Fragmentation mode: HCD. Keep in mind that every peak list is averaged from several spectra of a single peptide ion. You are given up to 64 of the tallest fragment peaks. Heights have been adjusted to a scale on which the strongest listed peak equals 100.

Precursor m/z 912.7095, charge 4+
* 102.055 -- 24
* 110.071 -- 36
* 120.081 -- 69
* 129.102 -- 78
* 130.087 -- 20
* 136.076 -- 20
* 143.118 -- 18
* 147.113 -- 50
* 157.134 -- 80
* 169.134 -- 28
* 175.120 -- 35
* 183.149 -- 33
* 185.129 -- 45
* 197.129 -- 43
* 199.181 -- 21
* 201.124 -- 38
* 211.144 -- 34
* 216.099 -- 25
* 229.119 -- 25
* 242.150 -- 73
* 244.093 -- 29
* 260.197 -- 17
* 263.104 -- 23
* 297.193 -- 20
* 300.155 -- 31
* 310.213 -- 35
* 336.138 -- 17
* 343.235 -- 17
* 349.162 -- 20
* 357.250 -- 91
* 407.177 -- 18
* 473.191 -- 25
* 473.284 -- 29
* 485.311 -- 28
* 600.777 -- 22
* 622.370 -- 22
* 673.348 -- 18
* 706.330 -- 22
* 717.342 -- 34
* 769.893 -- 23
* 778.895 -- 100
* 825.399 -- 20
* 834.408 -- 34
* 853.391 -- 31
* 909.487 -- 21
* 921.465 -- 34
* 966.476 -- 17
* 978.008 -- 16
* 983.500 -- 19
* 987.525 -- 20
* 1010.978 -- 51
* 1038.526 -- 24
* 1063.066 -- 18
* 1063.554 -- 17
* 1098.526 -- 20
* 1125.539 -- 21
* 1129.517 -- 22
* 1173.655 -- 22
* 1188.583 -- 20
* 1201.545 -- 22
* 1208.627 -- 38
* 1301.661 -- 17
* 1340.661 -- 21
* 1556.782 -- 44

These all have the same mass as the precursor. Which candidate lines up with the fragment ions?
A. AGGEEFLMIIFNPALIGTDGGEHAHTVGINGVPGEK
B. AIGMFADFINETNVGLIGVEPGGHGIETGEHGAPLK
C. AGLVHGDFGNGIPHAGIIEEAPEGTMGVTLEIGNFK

(B)
For the b and y ions, the match counts are 4 for A, 19 for B and 5 for C.

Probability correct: 0.99
Annotation:
mz,ion
102.055,imm E
110.071,imm H
120.081,imm F
129.102,y1-H2O
130.087,y1-NH3
147.113,y1
157.134,a2
183.149,PL-CO internal
185.129,b2
201.124,VE-CO internal
211.144,PL internal
216.099,TN internal
229.119,VE internal
242.150,b3
244.093,NE internal
260.197,y2
263.104,DF internal
300.155,GIE internal
336.138,GMF internal
349.162,PGGH internal
357.250,y3
407.177,GMFA internal
485.311,y5
622.370,y6
673.348,y13 2+
706.330,b7
769.893,y16-H2O 2+
778.895,y16 2+
825.399,a8
834.408,y17-H2O 2+
853.391,b8
909.487,y9
921.465,y19 2+
966.476,b9
978.008,y20 2+
1038.526,y10
1063.066,y22 2+
1063.554,y22 2+ iso1
1208.627,y12
1556.782,y16